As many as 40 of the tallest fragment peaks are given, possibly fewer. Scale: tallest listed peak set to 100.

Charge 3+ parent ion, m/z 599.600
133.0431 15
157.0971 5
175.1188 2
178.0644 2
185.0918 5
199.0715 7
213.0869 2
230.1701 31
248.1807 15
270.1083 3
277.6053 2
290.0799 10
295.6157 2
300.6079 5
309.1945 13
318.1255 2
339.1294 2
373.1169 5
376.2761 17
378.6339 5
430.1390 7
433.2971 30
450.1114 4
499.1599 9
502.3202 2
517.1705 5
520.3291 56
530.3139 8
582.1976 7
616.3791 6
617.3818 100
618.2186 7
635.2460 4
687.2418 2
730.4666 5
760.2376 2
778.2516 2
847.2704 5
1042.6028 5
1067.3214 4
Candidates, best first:
* C[Carbamidomethyl]PDGSTC[Carbamidomethyl]C[Carbamidomethyl]ELPSGK[TMT6plex] (high, 99%)
PTMs: carbamidomethylation on C1, carbamidomethylation on C7, carbamidomethylation on C8 and a TMT 6/10/11-plex tag on K14 | Bond coverage: 10 of 13 | Source protein: Progranulin (GRN, P28799) | Position in protein: 215-228 | Neutral mass: 1795.778 Da
Ions assigned:
133.0431 15 a1
157.0971 5 internal PS-CO
175.1188 2 unassigned
178.0644 2 unassigned
185.0918 5 internal PS
199.0715 7 unassigned
213.0869 2 internal PD
230.1701 31 whole tag
248.1807 15 unassigned
270.1083 3 internal PDG
277.6053 2 unassigned
290.0799 10 internal C[Carbamidomethyl]E
295.6157 2 unassigned
300.6079 5 unassigned
309.1945 13 y4²⁺
318.1255 2 unassigned
339.1294 2 unassigned
373.1169 5 b3
376.2761 17 y1
378.6339 5 unassigned
430.1390 7 b4
433.2971 30 y2
450.1114 4 internal C[Carbamidomethyl]C[Carbamidomethyl]E
499.1599 9 b5-H2O
502.3202 2 y3-H2O
517.1705 5 b5
520.3291 56 y3
530.3139 8 unassigned
582.1976 7 unassigned
616.3791 6 unassigned
617.3818 100 y4
618.2186 7 b6
635.2460 4 unassigned
687.2418 2 unassigned
730.4666 5 y5
760.2376 2 b7-H2O
778.2516 2 b7
847.2704 5 unassigned
1042.6028 5 unassigned
1067.3214 4 b9

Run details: The sample is from Homo sapiens. Sample conditions: material: lung tissue; clinical group: never-smoker lung adenocarcinoma without EGFR or ALK alteration; extract: tryptic peptides, high-pH reversed-phase fraction, global proteome; fraction: 8. For digestion, trypsin was used. The peptide ions were fragmented by HCD; the mass spectrometer was Q Exactive.